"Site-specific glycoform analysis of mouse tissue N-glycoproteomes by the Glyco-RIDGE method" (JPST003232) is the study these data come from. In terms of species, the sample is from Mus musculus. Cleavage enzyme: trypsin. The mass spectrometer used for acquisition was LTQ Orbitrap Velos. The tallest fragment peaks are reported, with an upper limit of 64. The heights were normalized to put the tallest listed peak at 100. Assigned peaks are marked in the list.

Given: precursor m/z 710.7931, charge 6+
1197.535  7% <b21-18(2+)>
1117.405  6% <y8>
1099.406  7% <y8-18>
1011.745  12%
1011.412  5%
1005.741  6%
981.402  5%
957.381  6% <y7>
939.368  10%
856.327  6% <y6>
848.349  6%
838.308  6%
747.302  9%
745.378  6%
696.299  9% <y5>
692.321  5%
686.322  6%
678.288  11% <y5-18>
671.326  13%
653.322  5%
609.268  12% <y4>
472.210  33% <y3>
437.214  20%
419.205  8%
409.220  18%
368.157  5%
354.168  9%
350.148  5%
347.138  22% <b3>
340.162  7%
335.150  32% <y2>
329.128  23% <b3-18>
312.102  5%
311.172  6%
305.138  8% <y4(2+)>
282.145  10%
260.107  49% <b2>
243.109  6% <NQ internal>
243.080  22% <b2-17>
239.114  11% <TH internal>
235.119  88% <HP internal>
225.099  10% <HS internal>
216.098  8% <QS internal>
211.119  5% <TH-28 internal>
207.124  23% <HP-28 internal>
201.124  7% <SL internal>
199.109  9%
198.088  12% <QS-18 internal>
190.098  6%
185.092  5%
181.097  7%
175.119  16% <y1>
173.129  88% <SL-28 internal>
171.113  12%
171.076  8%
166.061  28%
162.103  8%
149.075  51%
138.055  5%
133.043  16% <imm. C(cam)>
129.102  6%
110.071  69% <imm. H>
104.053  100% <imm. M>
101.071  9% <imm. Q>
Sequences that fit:
* MQSLPT[Phospho]THPHPHSSSRPQSHTSNQC[Carbamidomethyl]NQC[Carbamidomethyl]TC[Carbamidomethyl]SHHC[Carbamidomethyl]R [long shot, 15%]
* MQSLPTT[Phospho]HPHPHSSSRPQSHTSNQC[Carbamidomethyl]NQC[Carbamidomethyl]TC[Carbamidomethyl]SHHC[Carbamidomethyl]R [long shot, 15%]
* MQSLPTTHPHPHS[Phospho]SSRPQSHTSNQC[Carbamidomethyl]NQC[Carbamidomethyl]TC[Carbamidomethyl]SHHC[Carbamidomethyl]R [long shot, 10%]
* MQSLPTTHPHPHSSS[Phospho]RPQSHTSNQC[Carbamidomethyl]NQC[Carbamidomethyl]TC[Carbamidomethyl]SHHC[Carbamidomethyl]R [long shot, 10%]
* another sequence or form [toss-up, 50%]
Too few site-determining ions to place the modification firmly.
Neutral mass: 4258.715 Da